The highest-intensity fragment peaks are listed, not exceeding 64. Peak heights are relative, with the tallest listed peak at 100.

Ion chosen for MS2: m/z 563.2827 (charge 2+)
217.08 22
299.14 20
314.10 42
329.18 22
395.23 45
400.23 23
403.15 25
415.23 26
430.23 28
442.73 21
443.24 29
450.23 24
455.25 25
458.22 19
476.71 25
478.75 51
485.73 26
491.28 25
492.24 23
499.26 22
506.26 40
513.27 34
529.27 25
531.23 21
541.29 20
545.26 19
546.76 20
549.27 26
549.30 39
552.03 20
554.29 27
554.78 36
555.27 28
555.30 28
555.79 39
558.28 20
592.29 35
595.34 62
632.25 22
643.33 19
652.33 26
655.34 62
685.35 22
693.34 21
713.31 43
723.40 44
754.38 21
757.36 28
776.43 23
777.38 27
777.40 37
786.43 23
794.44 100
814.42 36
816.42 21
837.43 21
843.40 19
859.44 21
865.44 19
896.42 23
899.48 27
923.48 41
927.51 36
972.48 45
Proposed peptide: DSEAQTVFTK
Reliability: 90%
Also possible: nothing close
Modifications: none
Formula: C48H76N12O19
Calculated monoisotopic mass: 1124.5350 Da
Error: +14.1 ppm
Residues whose order the peaks leave open: D1-S2, F8-K10
Fragment annotation:
329.18  internal-QTV
395.23  y3+
403.15  b4+
595.34  y5+
632.25  b6+
713.31  b7-H2O+
723.40  y6+
776.43  y7-H2O+
794.44  y7+
923.48  y8+

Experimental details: The sample was sourced from Phocaeicola dorei CL02T00C15. The study asks how Bacteroides species change Clostridioides difficile toxin expression in mixed biofilms. Proteomics compares Phocaeicola (Bacteroides) dorei biofilms grown alone with biofilms co-cultured with C. difficile, three biological replicates each. Sample details: strain: CL02T00C15; medium: SAB+ broth. Cleavage enzyme: trypsin. The experiment used timsTOF Pro as its mass spectrometer.